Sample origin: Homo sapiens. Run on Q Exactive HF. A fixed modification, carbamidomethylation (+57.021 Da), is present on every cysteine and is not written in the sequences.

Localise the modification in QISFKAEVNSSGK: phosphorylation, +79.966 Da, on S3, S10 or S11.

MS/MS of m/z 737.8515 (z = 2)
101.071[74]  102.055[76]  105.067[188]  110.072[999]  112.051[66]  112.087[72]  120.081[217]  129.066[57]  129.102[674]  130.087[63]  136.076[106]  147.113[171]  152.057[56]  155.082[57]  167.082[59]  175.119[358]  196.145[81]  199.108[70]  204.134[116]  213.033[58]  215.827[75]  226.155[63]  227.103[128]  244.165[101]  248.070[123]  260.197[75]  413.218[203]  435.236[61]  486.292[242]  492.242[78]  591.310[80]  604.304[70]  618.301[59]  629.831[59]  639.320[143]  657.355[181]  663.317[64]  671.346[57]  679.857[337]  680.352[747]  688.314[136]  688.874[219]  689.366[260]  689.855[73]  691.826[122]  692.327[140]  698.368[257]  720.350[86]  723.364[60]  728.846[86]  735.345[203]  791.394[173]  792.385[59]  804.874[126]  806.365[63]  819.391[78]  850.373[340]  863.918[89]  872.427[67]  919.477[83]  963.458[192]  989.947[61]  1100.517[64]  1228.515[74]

Fits S3, not S10: y7 at 720.350, y8 at 791.394 and y9 at 919.477. What is seen for y7 at 720.350, y8 at 791.394 and y9 at 919.477 fits S3 and does not fit S11. S3 bears the modification, and the peptide is QIS(+79.97)FKAEVNSSGK.

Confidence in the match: 0.99
Identified fragments:
129.102	y1-H2O
689.366	precursor-H3PO4++ 13C
688.874	precursor-H3PO4++
120.081	F immonium
791.394	y8
147.113	y1
204.134	y2
728.846	precursor-H2O++
720.350	y7
919.477	y9
591.310	y6
492.242	y5
102.055	E immonium
101.071	a1
130.087	y1-NH3
792.385	y8 13C